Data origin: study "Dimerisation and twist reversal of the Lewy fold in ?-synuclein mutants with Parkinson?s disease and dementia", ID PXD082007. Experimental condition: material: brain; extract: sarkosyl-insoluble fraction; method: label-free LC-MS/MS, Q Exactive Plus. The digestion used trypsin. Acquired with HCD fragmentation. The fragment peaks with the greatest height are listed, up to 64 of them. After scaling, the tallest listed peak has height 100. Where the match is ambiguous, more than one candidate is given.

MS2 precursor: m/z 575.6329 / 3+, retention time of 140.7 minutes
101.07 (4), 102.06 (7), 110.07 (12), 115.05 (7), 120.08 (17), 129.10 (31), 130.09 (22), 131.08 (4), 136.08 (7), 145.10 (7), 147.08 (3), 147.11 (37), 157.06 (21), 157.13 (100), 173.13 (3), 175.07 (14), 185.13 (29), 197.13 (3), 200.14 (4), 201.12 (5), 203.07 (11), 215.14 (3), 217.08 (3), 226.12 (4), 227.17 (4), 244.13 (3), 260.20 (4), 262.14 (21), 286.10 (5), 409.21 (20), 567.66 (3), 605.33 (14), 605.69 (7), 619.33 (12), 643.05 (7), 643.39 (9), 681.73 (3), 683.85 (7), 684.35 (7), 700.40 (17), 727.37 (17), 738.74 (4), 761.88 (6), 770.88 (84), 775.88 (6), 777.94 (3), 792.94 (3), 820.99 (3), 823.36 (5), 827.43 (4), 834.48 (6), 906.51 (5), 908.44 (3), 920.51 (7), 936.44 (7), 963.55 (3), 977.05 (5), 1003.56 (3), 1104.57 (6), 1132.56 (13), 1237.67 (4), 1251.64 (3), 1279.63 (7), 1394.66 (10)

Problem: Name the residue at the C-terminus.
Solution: K = lysine.

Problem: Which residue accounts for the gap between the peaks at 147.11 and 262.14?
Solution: The distance between the peaks is 115.03, which fits the residue mass of asparagine (N) with deamidation, 115.03.

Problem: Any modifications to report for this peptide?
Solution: Yes. Modification(s): deamidation on N14.

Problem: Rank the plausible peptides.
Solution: {"ALSSESFERLPVFN[+0.9840]K": "secure"}

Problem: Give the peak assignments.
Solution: 102.06: imm(E), 120.08: imm(F), 129.10: y1-18, 130.09: y1-17, 147.08: internal SS-28, 147.11: y1, 157.06: internal SS-18, 157.13: a2, 173.13: internal LS-28, 175.07: internal SS, 185.13: b2, 197.13: internal PV, 201.12: internal LS, 217.08: internal SE, 244.13: y2-18, 262.14: y2, 409.21: y3, 605.33: y5, 619.33: y10^2, 683.85: y11^2, 684.35: y11^2 13C, 727.37: y12^2, 761.88: y13-18^2, 770.88: y13^2, 827.43: y14^2, 1003.56: y8, 1237.67: y10

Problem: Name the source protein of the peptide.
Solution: [Pyruvate dehydrogenase (acetyl-transferring)] kinase isozyme 3, mitochondrial (PDK3, Q15120), residues 360 to 374.